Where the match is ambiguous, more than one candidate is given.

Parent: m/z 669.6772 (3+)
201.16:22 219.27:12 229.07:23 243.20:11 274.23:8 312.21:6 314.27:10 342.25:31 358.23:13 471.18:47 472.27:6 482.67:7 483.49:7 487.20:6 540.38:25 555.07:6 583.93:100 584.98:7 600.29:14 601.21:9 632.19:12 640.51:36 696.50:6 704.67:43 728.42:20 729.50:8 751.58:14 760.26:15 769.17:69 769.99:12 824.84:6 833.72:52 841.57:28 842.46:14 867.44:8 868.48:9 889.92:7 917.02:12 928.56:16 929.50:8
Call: [+42.0106]-ADLEEQLSDEEK[+304.2054]VR - 99%
Precursor mass error: -0.7 ppm
Intensity explained: 81%
Bond coverage: 9 of 13
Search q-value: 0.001
Protein match: F-actin-capping protein subunit alpha-2 (Capza2, Q3T1K5)
Protein positions: 2-15
Observed mass: 2006.010 Da
Order not fixed by the main ion series: A1-D2, D9-K12
Peak identities:
- 583.93: y7++
- 769.17: y10++
- 833.72: y11++
- 471.18: b4
- 704.67: y9++
- 640.51: y8++
- 342.25: b3
- 841.57: b7
- 540.38: y6++
- 229.07: b2
- 201.16: a2
- 728.42: b6
- 928.56: b8
- 600.29: b5
- 842.46: b7 13C
- 632.19: y13+++ or y8-NH3++
- 917.02: b13++
- 314.27: a3
- 929.50: b8 13C
- 729.50: b6 13C
- 867.44: b12++
- 274.23: y2
- 889.92: y12++
- 472.27: b4 13C

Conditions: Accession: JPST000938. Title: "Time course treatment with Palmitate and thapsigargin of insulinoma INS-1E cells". Species: Rattus rattus. The protease used was trypsin. The fragmentation method was CID, and the measurements were made on LTQ Orbitrap Velos. The fragment scans are low resolution (about ±0.5 m/z).